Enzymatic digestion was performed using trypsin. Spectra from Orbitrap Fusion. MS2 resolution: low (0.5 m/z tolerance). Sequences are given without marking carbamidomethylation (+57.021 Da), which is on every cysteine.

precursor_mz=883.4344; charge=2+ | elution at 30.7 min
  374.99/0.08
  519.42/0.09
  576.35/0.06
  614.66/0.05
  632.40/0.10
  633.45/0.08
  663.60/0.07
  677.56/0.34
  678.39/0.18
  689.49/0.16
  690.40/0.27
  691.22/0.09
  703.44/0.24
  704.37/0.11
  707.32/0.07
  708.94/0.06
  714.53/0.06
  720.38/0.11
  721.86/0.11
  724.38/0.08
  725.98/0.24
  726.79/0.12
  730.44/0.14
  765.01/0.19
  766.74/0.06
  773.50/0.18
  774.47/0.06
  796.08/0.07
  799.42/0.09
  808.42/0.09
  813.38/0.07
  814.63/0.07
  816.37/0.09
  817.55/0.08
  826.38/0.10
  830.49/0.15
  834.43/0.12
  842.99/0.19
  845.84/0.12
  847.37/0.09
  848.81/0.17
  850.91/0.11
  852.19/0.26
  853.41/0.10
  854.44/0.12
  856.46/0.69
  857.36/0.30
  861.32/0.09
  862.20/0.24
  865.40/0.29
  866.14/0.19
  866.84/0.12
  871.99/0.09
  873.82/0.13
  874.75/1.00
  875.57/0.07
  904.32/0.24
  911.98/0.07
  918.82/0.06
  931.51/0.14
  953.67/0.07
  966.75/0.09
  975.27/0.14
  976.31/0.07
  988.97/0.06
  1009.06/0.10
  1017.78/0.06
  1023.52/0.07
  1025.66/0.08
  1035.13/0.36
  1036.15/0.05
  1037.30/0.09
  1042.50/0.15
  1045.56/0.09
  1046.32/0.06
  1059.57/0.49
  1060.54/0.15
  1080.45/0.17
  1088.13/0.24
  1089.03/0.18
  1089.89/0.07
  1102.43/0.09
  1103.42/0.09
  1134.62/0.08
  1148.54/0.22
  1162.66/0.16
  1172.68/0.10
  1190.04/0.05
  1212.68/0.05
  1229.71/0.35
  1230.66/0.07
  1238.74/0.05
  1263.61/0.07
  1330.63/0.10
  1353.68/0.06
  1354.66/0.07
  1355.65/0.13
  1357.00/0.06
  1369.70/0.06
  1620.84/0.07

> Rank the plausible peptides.
#1 GYTNTGIQDIAEEAGVK | 0.99

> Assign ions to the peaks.
519.42 b5-H2O | 576.35 b6-H2O | 632.40 y6 | 689.49 b7-H2O | 690.40 b7-NH3 | 691.22 b7-NH3 isotope | 703.44 y7 | 704.37 y7 isotope | 707.32 b7 | 773.50 y15^2 | 799.42 y8-NH3 | 816.37 y8 | 874.75 parent-H2O^2 | 931.51 y9 | 1042.50 y10-NH3 | 1045.56 b10-H2O | 1059.57 y10 | 1060.54 y10 isotope | 1134.62 b11 | 1172.68 y11 | 1212.68 y12-NH3 | 1229.71 y12 | 1230.66 y12 isotope | 1263.61 b12 | 1330.63 y13